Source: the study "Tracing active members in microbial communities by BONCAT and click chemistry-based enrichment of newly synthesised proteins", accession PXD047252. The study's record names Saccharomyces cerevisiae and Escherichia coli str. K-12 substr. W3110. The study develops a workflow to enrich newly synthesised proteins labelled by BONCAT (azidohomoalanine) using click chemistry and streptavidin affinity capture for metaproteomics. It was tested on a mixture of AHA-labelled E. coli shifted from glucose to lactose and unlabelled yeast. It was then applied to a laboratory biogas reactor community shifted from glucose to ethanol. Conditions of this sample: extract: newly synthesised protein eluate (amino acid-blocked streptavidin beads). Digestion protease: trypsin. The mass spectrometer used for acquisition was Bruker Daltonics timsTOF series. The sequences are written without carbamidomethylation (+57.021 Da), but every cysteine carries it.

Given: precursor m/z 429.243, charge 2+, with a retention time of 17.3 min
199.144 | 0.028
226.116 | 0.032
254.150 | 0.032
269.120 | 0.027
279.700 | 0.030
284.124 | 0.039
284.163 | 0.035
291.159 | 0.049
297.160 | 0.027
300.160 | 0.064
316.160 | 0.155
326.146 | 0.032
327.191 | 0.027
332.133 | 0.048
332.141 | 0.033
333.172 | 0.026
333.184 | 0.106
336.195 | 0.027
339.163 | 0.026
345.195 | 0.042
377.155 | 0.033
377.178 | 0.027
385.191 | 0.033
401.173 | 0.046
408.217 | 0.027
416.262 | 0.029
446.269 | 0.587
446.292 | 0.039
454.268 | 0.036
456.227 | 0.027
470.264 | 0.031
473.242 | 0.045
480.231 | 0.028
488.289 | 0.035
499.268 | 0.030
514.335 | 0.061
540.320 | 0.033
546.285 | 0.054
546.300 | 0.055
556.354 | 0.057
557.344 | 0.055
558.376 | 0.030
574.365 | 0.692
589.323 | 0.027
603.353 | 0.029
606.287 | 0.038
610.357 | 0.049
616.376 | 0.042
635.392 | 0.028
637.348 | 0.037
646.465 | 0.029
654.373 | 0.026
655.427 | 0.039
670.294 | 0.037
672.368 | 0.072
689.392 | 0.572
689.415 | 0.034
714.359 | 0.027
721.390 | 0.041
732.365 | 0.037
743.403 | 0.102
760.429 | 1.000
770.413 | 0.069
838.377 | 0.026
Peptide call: PADKISAR [99%]
PTMs: none | Elemental formula: C36H64N12O12 | Monoisotopic mass: 856.4767 Da | Bond coverage: 5 of 7 | Protein: Outer membrane protein A (ompA, P0A911) | Species: Escherichia coli | Peptide ends: one end was not made by the enzyme
Peaks accounted for: b(5)-H2O²⁺ (254.15) | b(3) (284.12) | y(3)-NH3 (316.16) | y(3) (333.18) | y(6)-H2O²⁺ (336.20) | y(6)²⁺ (345.20) | y(4) (446.27) | y(5)-H2O (556.35) | y(5)-NH3 (557.34) | y(5) (574.37) | y(6)-NH3 (672.37) | y(6) (689.39) | y(7)-NH3 (743.40) | y(7) (760.43)